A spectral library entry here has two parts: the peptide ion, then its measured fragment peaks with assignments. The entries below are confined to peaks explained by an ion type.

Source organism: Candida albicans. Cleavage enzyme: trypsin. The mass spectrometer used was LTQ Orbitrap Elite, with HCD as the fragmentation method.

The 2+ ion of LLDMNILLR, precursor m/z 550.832
(199.182 1.00) a2
(874.486 0.82) y7
(175.120 0.33) y1
(227.177 0.29) b2
(628.418 0.19) y5
(104.054 0.17) imm M
(342.205 0.14) b3
(401.290 0.09) y3
Reliability: highly likely

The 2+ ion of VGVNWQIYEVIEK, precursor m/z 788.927
(136.077 1.00) imm Y
(129.103 0.85) a2
(147.114 0.79) y1
(780.414 0.53) y6
(101.072 0.42) imm Q
(159.092 0.42) imm W
(130.087 0.37) y1-NH3
(893.509 0.32) y7
(157.098 0.30) b2
(1021.556 0.25) y8
(102.056 0.24) imm E
(258.146 0.23) y2-H2O
(389.243 0.22) y3
(271.142 0.21) internal GVN
(276.157 0.20) y2
(488.315 0.19) y4
(1208.652 0.17) y9 M+1
(1207.655 0.17) y9
Reliability: almost certain

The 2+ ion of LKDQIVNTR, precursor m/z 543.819
(845.452 1.00) y7
(730.426 0.35) y6
(487.278 0.33) y8²⁺
(489.282 0.26) y4
(602.367 0.23) y5
(175.120 0.17) y1
(390.211 0.14) y3
(242.188 0.12) b2
(101.108 0.08) imm K
(713.402 0.08) y6-NH3
(357.215 0.07) b3
(828.427 0.06) y7-NH3
(158.093 0.05) y1-NH3
(112.088 0.05) imm R-NH3
(478.765 0.05) y8-NH3²⁺
(485.268 0.04) b4
(101.072 0.04) imm Q
(276.167 0.04) y2
Reliability: almost certain

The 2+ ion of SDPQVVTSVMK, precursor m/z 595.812
(129.103 1.00) y1-H2O
(147.114 0.86) y1
(494.781 0.72) y9²⁺
(763.443 0.65) y7
(130.087 0.50) y1-NH3
(664.373 0.46) y6
(325.189 0.39) internal PQV
(175.073 0.35) a2
(278.155 0.32) y2
(565.306 0.27) y5
(101.072 0.26) imm Q
(891.502 0.26) y8
(486.267 0.25) y9-NH3²⁺
(203.068 0.20) b2
(464.259 0.19) y4
(104.054 0.17) imm M
(874.475 0.15) y8-NH3
(988.554 0.14) y9
Reliability: almost certain

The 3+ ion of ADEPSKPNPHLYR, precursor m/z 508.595
(896.478 1.00) y7
(175.120 0.64) y1
(187.072 0.52) b2
(102.056 0.40) imm E
(685.382 0.36) y5
(159.077 0.34) a2
(110.072 0.26) imm H
(448.742 0.24) y7²⁺
(451.269 0.23) y3
(136.076 0.20) imm Y
(604.834 0.19) y10²⁺
(403.557 0.16) y10³⁺
(512.791 0.15) y8²⁺
(313.189 0.15) internal PSK
(668.353 0.13) y5-NH3
(338.185 0.13) y2
(588.331 0.12) y4
(556.306 0.11) y9²⁺
(158.093 0.11) y1-NH3
(343.195 0.11) y5²⁺
Reliability: almost certain